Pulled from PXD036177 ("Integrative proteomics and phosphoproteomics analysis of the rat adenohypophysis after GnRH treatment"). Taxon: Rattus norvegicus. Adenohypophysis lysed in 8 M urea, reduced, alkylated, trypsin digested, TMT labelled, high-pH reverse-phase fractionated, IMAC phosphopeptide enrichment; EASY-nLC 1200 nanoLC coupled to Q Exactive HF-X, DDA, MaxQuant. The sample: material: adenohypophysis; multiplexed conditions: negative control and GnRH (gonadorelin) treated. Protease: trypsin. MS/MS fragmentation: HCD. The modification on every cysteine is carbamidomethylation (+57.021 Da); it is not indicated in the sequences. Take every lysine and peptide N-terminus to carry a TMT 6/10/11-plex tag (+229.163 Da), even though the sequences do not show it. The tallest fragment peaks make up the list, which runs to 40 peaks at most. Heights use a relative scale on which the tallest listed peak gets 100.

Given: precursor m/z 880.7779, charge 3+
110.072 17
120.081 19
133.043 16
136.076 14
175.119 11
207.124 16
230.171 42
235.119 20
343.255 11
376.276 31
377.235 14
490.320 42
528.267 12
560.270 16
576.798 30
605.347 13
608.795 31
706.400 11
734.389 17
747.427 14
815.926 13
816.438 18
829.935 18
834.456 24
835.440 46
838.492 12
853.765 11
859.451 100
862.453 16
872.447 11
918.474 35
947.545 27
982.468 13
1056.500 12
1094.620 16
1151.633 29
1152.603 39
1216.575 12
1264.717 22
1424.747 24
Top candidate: FIQESIFGLCPHM(+15.99)TEDNK
Conf.: secure
PTMs: oxidation on M13
Formula: C111[13C]8H184N26[15N]2O35S2
Monoisotopic mass: 2639.3129 Da
Cleavages seen: 15 of 17
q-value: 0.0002
From protein: Protein disulfide-isomerase A3 (Pdia3, P11598)
Assignments:
- 110.07: imm H
- 120.08: imm F
- 133.04: imm C(cam)
- 207.12: int. PH-CO
- 230.17: cleaved tag
- 235.12: int. PH
- 376.28: y1+
- 377.24: b1+
- 490.32: b2+
- 528.27: y7-CH4SO++
- 560.27: y7++
- 576.80: y8-CH4SO++
- 605.35: y3+
- 608.80: y8++
- 734.39: y4+
- 747.43: b4+
- 816.44: b5-H2O+
- 829.94: b12++
- 834.46: b5+
- 835.44: y5+
- 859.45: parent-CH4SO+++
- 918.47: y6-CH4SO+
- 947.55: b6+
- 982.47: y6+
- 1094.62: b7+
- 1151.63: b8+
- 1216.58: y8+
- 1264.72: b9+
- 1424.75: b10+